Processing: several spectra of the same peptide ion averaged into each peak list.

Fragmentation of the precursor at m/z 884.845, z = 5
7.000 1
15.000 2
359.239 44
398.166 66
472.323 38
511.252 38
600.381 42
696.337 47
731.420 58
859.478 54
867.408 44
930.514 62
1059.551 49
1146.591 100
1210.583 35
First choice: MKPQVYHVDAFTSQPFRGNSAGVVFPADNLSEAQMQLIAR
Match probability: 60%
Not ruled out: none
Labelled peaks: y3 359.239 | int PADN 398.166 | y4 472.323 | int PADNL 511.252 | y5 600.381 | y6 731.420 | y7 859.478 | b7-NH3 867.408 | y8 930.514 | y9 1059.551 | y10 1146.591

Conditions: The sample originates from Escherichia coli. Fragmentation = HCD.